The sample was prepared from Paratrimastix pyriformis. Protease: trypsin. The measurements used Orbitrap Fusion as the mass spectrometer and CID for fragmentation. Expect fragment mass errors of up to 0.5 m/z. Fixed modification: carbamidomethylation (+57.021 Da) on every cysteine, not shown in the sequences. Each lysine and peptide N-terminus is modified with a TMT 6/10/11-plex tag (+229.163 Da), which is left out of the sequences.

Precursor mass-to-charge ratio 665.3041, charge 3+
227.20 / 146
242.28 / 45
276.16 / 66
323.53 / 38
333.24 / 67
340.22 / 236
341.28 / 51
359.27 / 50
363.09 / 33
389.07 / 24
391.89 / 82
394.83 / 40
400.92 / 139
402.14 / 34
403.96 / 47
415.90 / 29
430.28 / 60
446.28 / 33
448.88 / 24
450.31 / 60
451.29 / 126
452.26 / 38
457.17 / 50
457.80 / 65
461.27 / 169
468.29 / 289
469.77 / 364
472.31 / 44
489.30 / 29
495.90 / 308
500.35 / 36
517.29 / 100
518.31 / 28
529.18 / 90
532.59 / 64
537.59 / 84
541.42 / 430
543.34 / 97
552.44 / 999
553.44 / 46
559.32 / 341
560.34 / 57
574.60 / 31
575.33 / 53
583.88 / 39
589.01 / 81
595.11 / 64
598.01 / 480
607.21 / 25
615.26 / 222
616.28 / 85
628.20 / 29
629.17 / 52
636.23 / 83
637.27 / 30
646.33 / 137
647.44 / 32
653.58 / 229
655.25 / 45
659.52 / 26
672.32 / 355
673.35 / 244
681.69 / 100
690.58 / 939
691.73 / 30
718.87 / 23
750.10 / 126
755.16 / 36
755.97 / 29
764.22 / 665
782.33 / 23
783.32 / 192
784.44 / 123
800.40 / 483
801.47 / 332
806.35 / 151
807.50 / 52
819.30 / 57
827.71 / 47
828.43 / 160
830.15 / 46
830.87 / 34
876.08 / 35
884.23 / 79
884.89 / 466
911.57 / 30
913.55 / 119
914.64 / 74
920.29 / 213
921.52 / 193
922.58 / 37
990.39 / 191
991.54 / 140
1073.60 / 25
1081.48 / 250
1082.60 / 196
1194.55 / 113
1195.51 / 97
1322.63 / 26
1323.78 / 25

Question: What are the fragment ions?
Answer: 690.58 b10^2 | 764.22 b11^2 | 800.40 y7 | 598.01 b8^2 | 884.89 b13^2 | 541.42 b7^2 | 672.32 y6 | 559.32 b3 | 468.29 y4 | 1081.48 b7 | 340.22 y3 | 615.26 y5 | 920.29 b14^2 | 1082.60 b7 13C | 783.32 y13^2 or y7-17 | 461.27 b6^2 | 806.35 b5 | 227.20 y2 | 400.92 y7^2 | 646.33 b4 | 451.29 y4-17 | 913.55 y8 | 1194.55 b8 | 1195.51 b8 13C | 616.28 y5 13C | 537.59 y9^2 | 589.01 b8-18^2 | 914.64 y8 13C | 430.28 b2 | 450.31 y4-18 | 560.34 b3 13C | 807.50 b5 13C | 359.27 b1 | 452.26 y4-17 13C | 647.44 b4 13C | 1322.63 b9 | 1323.78 b9 13C | 1073.60 y9

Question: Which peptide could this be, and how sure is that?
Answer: {"EAESCDCLQGFQIAH": "99%"}

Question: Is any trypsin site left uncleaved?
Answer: Zero.

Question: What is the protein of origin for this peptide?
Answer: Tubulin beta chain (PAPYR_744, A0ABQ8UUD6), residues 123 to 137 (shared; other genes: 1).

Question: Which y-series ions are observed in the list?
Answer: y2, y3, y4, y5, y6, y7, y8 and y9.